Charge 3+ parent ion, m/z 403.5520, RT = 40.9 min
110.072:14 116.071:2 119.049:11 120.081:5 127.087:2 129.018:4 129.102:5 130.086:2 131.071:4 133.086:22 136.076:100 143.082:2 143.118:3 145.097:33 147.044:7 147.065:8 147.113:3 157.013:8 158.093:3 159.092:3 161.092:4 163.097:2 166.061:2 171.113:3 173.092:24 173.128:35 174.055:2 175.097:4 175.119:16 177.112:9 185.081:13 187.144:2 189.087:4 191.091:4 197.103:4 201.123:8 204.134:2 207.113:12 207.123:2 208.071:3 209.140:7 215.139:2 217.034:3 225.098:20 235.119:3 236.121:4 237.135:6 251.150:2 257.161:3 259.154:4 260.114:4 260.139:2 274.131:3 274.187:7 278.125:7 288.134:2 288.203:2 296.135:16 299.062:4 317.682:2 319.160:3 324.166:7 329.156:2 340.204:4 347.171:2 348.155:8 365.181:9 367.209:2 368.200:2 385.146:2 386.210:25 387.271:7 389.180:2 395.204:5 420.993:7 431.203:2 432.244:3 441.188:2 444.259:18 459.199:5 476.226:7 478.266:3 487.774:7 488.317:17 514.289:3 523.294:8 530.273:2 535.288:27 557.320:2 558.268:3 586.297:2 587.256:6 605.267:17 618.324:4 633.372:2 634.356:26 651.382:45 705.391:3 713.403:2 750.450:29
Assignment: YASHVYTLVR
Probability: 99%
Modified residues: none
Calculated mass: 1207.6350 Da
Explained intensity: 44%
Backbone bonds with an ion: 9 of 9
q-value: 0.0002
Observed mass: 1207.634 Da
Fragment assignments: 175.119 = y1+ +R, 274.187 = y2+ +V, 387.271 = y3+ +L, 488.317 = y4+ +T, 651.382 = y5+ +Y, 750.450 = y6+ +V, 444.259 = y7++ +H, 487.774 = y8++ +S, 523.294 = y9++ +A, 459.199 = b4+, 558.268 = b5+ +V, 158.093 = y1-NH3+, 257.161 = y2-NH3+, 633.372 = y5-H2O+, 634.356 = y5-NH3+, 317.682 = y5-NH3++, 514.289 = y9-H2O++, 441.188 = b4-H2O+, 207.113 = a2+, 431.203 = a4+, 530.273 = a5+, 278.125 = int ASH-H2O, 296.135 = int ASH, 324.166 = int SHV, 395.204 = int ASHV, 110.072 = imm. H, 136.076 = imm. Y

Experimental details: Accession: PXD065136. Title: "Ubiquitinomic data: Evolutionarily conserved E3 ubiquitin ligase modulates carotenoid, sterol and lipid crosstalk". This sample is of Phaffia rhodozyma origin. The sample: strain: CBS 6938; material: cells; time: 12 h culture; extract: K-ε-GG ubiquitin remnant peptide enrichment. Digestion protease: trypsin. Instrument and fragmentation method: Q Exactive HF-X, HCD.